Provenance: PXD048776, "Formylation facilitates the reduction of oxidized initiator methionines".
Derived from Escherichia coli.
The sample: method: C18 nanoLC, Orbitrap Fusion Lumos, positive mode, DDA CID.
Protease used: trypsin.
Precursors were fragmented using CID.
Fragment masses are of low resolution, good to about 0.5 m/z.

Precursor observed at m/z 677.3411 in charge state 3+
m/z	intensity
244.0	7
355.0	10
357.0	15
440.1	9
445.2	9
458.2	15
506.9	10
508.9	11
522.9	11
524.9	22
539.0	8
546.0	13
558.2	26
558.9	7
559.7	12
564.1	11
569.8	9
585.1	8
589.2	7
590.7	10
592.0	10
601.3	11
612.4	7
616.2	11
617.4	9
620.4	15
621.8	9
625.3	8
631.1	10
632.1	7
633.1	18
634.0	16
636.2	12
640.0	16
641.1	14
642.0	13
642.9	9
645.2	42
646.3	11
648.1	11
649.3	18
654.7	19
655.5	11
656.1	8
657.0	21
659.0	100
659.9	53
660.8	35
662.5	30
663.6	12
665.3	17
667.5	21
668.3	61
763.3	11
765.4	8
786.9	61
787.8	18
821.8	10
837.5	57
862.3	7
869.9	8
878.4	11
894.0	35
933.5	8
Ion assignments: 244.0 = b3, 357.0 = b4, 440.1 = b5-H2O, 458.2 = b5, 559.7 = y9++, 585.1 = b11++, 616.2 = y5, 625.3 = b12-H2O++, 763.3 = y6, 765.4 = b14++, 786.9 = y13++, 821.8 = b15++, 837.5 = y14++, 862.3 = y7, 878.4 = b16++, 894.0 = y15++
Top candidate: DGALTPEEVQQVM(+15.99)DLLQK
Conf.: probable, 90%
Calculated mass: 2029.0038 Da | Intensity explained: 25% | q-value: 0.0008 | Protein: Uncharacterized protein YtfJ (ytfJ, P39187) | Position in protein: 164-181 | Measured neutral mass: 2029.001 Da